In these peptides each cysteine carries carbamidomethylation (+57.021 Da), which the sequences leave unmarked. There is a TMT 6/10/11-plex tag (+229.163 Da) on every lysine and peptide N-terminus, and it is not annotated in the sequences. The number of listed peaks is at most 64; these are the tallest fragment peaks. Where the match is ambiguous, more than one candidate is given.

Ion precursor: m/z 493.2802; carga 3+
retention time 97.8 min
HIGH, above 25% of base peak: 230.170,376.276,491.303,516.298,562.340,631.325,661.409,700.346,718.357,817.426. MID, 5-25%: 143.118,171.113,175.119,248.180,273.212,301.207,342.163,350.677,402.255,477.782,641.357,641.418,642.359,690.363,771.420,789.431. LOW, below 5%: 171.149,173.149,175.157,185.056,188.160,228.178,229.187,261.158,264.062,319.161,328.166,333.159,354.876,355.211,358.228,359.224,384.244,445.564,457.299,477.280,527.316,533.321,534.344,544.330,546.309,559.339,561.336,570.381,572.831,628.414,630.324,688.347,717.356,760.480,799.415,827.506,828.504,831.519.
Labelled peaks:
int. VA-CO: 143.118
int. VA: 171.113
cleaved tag: 230.170
a(1): 273.212
b(1): 301.207
y(1): 376.276
b(2)-H2O: 384.244
b(2): 402.255
y(2): 491.303
b(3): 516.298
y(3)-H2O: 544.330
y(3): 562.340
b(4): 631.325
y(4): 661.409
a(5): 690.363
b(5)-H2O: 700.346
b(5): 718.357
y(5): 760.480
a(6): 789.431
b(6)-H2O: 799.415
b(6): 817.426
Sequence: ATNDSVVADK
Match confidence: 99%
Also possible: none
Formula: C57[13C]8H110N14[15N]2O22 | Calculated mass: 1476.8190 Da | Precursor error: -0.1 ppm | Share of listed intensity explained: 82% | Backbone bonds with an ion: 9 of 9 | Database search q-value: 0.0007 | Source protein: Proteasome subunit beta type-10 (PSMB10, P40306) | Location: 59-68 | Organism: Homo sapiens | Neutral mass: 1476.819 Da | Stretches of unproven order: none

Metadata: organism=Homo sapiens. Recorded for this sample: material: lung tissue; clinical group: never-smoker lung adenocarcinoma without EGFR or ALK alteration; extract: tryptic peptides, high-pH reversed-phase fraction, global proteome; fraction: 2. Protease: trypsin. Mass spectrometer: Q Exactive. Fragmentation method: HCD.